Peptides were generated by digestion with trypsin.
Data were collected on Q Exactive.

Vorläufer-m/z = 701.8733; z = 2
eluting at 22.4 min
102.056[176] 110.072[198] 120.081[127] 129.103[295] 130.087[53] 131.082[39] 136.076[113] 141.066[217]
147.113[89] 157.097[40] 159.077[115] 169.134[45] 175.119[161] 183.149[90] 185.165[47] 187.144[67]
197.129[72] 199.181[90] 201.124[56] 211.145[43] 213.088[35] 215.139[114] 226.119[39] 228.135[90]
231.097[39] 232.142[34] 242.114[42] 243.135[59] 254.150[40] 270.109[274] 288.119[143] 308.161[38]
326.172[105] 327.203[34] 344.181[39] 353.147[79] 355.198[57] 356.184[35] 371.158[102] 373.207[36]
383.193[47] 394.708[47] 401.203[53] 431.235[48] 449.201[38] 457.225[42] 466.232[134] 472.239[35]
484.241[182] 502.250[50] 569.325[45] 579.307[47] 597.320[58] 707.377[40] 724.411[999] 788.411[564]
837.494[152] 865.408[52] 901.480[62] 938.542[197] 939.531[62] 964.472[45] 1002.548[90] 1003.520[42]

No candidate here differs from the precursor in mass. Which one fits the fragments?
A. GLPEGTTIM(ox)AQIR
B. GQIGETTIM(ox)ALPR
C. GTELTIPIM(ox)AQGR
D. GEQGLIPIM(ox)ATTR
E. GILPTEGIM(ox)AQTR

Final answer: C, GTELTIPIM(ox)AQGR.

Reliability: 0.99
Annotation: y(1) = 175.119, y(2) = 232.142, y(4) = 431.235, y(7) = 788.411, y(7)^2 = 394.708, y(8) = 901.480, y(9) = 1002.548, b(2) = 159.077, b(3) = 288.119, b(4) = 401.203, b(5) = 502.250, y(7)-CH4SO = 724.411, y(8)-CH4SO = 837.494, y(9)-CH4SO = 938.542, b(2)-H2O = 141.066, b(3)-H2O = 270.109, b(4)-H2O = 383.193, b(5)-H2O = 484.241, b(6)-H2O = 597.320, a(2) = 131.082, a(4) = 373.207, internal TEL-H2O = 326.172, internal TEL = 344.181, imm E = 102.056